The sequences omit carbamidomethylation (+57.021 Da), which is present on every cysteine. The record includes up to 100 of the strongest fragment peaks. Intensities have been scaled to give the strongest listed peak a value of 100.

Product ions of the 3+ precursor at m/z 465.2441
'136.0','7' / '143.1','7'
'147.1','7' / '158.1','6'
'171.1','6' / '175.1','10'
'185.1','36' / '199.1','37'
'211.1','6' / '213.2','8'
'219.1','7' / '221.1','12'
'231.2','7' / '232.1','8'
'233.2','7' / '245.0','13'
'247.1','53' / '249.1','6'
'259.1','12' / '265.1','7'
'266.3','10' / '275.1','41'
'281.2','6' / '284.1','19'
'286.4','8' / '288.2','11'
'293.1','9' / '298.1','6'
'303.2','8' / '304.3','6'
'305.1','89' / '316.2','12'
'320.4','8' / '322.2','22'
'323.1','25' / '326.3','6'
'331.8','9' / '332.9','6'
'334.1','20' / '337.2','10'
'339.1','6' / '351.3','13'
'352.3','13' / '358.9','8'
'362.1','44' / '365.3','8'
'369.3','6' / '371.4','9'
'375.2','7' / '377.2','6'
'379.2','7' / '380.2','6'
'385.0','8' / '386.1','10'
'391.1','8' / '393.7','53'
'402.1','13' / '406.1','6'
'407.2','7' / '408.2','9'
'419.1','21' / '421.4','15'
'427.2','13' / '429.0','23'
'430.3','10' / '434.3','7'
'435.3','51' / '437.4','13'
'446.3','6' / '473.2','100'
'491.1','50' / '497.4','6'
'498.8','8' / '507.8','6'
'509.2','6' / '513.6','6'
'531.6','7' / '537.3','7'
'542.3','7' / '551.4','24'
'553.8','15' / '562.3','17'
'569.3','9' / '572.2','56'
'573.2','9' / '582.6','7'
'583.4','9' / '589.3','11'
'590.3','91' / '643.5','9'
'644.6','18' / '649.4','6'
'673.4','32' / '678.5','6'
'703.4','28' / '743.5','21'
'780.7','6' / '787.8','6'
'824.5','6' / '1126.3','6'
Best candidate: EYSEVLTHLFR [very strong]
Modified residues: none; Monoisotopic mass: 1392.7038 Da; Intensity explained: 32%; Bonds covered: 9 of 10; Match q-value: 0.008; Neutral mass: 1392.710 Da
Labelled peaks: {"175.1": "y_1 +R", "322.2": "y_2 +F", "435.3": "y_3 +L", "572.2": "y_4 +H", "673.4": "y_5 +T", "337.2": "y_5^2", "393.7": "y_6^2 +L", "507.8": "y_8^2 +EV", "551.4": "y_9^2 +S", "293.1": "b_2 +EY", "509.2": "b_4 +SE", "305.1": "b_5^2 +V", "158.1": "y_1-NH3", "275.1": "b_2-H2O", "703.4": "b_6-H2O", "265.1": "a_2", "362.1": "b_3-H2O or y_9-H2O^3", "136.0": "imm(Y)", "573.2": "y_4 M+1"}

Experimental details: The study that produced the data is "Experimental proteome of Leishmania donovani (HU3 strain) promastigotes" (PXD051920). organism=Leishmania donovani. The sample: strain: HU3; material: promastigote cells; time: mid-logarithmic growth phase; medium: RPMI with 10% fetal bovine serum and hemin. Proteins were digested with trypsin. Data acquired on LTQ Orbitrap Velos. Fragments were measured at unit resolution, so match them within 0.5 m/z.